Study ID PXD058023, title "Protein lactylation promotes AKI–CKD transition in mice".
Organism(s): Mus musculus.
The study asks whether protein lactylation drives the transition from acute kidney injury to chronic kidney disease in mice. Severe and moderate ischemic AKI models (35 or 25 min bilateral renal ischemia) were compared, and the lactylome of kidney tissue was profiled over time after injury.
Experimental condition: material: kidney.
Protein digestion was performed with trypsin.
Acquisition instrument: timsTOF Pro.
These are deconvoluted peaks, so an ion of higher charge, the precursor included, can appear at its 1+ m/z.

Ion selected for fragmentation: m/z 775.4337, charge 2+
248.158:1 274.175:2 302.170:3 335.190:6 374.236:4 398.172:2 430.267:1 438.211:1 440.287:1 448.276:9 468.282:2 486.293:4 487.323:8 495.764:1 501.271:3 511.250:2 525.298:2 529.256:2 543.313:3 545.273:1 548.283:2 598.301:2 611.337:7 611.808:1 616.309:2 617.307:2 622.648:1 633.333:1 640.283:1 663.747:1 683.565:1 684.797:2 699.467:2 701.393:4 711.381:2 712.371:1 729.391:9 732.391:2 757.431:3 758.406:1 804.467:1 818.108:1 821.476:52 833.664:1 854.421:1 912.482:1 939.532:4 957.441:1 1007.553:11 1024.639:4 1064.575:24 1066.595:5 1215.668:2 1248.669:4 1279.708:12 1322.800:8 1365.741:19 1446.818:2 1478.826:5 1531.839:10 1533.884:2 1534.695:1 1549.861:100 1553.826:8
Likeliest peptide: ALSK(+86.04)GWPLYLSTK (90%)
Elemental formula: C74H116N16O20 | Theoretical neutral mass: 1548.8552 Da | Share of listed intensity explained: 71% | Protein's organism: Mus musculus | Neutral mass: 1548.853 Da
Marked peaks:
- y2, 248.158
- SK(+86.04)-CO internal, 274.175
- SK(+86.04) internal, 302.170
- y3, 335.190
- y4-H2O, 430.267
- y4, 448.276
- b4-H2O, 468.282
- b4, 486.293
- y8-NH3^2, 495.764
- b5-H2O, 525.298
- b5, 543.313
- SK(+86.04)GW internal, 545.273
- y5, 611.337
- a6, 701.393
- b6-H2O, 711.381
- b6-NH3, 712.371
- b6, 729.391
- y7, 821.476
- b8, 939.532
- y8, 1007.553
- y9, 1064.575
- b10, 1215.668
- y11, 1365.741
- y12, 1478.826
- parent, 1549.861